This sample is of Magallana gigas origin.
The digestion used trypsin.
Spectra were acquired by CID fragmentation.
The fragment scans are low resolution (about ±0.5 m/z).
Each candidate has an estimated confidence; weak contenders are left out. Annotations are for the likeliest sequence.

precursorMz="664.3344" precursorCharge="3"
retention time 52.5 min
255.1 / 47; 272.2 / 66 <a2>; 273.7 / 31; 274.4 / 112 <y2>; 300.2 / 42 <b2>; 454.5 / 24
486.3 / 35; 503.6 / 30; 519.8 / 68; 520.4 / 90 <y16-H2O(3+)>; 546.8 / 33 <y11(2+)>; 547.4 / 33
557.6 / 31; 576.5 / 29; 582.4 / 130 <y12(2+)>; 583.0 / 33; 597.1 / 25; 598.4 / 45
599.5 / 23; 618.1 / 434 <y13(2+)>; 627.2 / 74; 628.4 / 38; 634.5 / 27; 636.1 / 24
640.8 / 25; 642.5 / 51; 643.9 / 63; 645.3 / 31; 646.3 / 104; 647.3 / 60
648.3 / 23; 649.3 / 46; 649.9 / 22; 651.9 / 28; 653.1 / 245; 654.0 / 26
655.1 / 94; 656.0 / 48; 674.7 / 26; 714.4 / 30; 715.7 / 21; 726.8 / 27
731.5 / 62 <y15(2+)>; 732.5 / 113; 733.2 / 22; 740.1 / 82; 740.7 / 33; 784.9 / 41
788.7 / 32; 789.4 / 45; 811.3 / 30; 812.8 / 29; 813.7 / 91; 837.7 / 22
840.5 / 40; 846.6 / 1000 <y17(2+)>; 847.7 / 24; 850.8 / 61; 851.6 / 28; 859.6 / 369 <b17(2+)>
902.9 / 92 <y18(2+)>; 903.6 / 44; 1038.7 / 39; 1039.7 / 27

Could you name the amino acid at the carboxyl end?
R, arginine.

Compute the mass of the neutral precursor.
In daltons, 1989.981, from (m/z − 1.00728) × 3.

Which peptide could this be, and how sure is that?
WLDDNIAASSGGSSLKDVR (prob. 99%)

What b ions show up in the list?
b2 and b17.

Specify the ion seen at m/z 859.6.
m/z: 859.6 | Ion: b17(2+) | Description: the first 17 residues (WLDDNIAASSGGSSLKD), charge 2+